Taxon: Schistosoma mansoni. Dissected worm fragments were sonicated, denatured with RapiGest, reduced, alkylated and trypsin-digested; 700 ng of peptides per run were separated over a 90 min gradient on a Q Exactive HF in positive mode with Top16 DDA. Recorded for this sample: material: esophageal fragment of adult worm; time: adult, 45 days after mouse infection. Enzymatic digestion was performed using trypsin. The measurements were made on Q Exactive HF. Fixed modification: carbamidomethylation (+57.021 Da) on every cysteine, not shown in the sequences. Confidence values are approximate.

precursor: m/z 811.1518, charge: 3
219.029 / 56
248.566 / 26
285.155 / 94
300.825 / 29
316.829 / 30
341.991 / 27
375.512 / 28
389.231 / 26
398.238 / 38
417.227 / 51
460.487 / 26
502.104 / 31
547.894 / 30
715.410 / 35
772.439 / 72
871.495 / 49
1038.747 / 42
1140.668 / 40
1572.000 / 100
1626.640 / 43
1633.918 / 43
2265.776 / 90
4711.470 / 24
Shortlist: {"NGLILNNVIGIIGGVIVGPCVLVK": "90%"}
Modified residues: only the fixed ones
Precursor error: -2.5 ppm
Taxon: Schistosoma mansoni
Precursor neutral mass: 2430.434 Da
Marked peaks:
* 285.16 = b3
* 772.44 = y7
* 871.50 = y8
* 1140.67 = y11
* 398.24 = b4
* 715.41 = y6